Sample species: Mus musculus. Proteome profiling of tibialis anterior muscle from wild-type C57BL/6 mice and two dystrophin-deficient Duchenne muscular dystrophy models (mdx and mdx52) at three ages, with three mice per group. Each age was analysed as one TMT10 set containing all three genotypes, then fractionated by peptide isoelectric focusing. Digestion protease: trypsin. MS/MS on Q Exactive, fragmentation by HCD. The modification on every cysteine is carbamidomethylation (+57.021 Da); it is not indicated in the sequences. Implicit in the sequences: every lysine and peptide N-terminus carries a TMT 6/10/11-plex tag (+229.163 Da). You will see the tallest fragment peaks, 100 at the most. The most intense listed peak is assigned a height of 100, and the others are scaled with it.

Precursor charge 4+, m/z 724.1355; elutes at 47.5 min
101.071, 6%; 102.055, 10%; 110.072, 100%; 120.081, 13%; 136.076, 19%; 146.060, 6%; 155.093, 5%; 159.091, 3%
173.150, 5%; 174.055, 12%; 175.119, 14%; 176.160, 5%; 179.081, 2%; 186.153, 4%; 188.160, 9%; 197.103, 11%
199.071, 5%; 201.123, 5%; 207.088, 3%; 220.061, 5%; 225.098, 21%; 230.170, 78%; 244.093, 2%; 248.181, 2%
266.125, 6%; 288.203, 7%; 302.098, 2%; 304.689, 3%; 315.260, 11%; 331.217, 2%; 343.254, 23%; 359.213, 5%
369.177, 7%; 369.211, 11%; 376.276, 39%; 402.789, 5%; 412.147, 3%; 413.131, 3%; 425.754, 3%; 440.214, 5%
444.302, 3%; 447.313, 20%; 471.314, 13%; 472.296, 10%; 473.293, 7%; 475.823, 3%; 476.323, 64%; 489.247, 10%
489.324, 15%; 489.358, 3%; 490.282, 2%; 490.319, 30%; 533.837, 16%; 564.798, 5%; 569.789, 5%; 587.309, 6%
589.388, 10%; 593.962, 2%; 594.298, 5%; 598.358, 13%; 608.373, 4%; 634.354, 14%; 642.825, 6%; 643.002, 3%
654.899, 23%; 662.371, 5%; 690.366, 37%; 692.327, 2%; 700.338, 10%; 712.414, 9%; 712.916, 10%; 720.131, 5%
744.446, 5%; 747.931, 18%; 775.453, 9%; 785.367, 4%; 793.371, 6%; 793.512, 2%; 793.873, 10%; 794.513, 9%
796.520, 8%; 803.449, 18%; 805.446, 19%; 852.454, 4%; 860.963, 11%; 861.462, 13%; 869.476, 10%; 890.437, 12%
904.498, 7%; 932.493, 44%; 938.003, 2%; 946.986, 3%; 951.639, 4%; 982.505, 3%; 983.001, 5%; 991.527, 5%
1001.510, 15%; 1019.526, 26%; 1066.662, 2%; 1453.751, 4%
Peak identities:
101.071 Q immonium
102.055 E immonium
110.072 H immonium
120.081 F immonium
159.091 W immonium
197.103 internal SH-CO
207.088 internal SH-H2O
225.098 internal SH
230.170 whole tag
244.093 internal QD
266.125 internal HQ
302.098 internal DAD
315.260 a1
343.254 b1
376.276 y1
402.789 y3++
444.302 a2
447.313 y2
472.296 b2
476.323 y4++
533.837 y5++
569.789 b7-H2O++
598.358 y6++
642.825 b8++
654.899 y7++
662.371 a3
690.366 b3
700.338 b9++
712.414 y8++
712.916 y8++ isotope
747.931 y9++
775.453 a4
793.371 b11++
793.873 b11++ isotope
803.449 b4
805.446 y10++
860.963 y11-NH3++
861.462 y11-NH3++ isotope
869.476 y11++
904.498 a5
932.493 b5
938.003 y12++
951.639 y4
991.527 a6
1001.510 b6-H2O
1019.526 b6
1066.662 y5
Peptide: IEW(+31.99)LESHQDADIEDFKAK - probable, 90%
Mods: dioxidation on W3; Formula: C121[13C]12H204N27[15N]3O41; Monoisotopic mass: 2892.5114 Da; Precursor mass error: +0.5 ppm; Intensity explained: 69%; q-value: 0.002; From protein: Endoplasmic reticulum chaperone BiP (Hspa5, P20029); Stretches of unproven order: none